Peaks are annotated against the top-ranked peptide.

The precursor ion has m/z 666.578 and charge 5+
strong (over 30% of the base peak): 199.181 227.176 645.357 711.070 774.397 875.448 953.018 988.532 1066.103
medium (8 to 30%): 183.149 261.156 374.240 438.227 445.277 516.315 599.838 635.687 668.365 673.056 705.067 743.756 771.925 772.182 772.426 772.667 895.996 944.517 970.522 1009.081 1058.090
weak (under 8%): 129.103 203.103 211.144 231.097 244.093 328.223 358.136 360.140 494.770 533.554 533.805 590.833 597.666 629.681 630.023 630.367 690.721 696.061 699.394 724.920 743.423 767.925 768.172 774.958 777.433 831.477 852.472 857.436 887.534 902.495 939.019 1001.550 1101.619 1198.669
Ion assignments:
ion	m/z
a2	199.181
y8	875.448
y9	988.532
b2	227.176
b19^3	711.070
y6	645.357
b19^2	1066.103
y7	774.397
y5	516.315
b18^3	673.056
b18^2	1009.081
y4	445.277
y11^2	599.838
y2	261.156
y8^2	438.227
y3	374.240
internal PL-28	183.149
b20^3 M+1	743.756
y9-18	970.522
internal NE	244.093
internal TE	231.097
b16^2	887.534
internal NEN	358.136
y9^2	494.770
internal TT	203.103
b20^3	743.423
internal TEE	360.140
y1-18	129.103
internal PL	211.144
b3	328.223
y11-18^2	590.833
y8-18	857.436
y11	1198.669
y10	1101.619
ID: IITTTNLHPVKIVMLVNENPLLTEEAALNK, fairly confident
Share of listed intensity explained: 70%; Bond coverage: 14 of 29; Source protein: Ankyrin repeat and MYND domain-containing protein 2 (ANKMY2, Q8IV38); Taxon: Homo sapiens; Neutral mass: 3327.854 Da

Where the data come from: Species of origin: Homo sapiens. Proteins were cut into peptides with trypsin. The peptide ions were fragmented by HCD.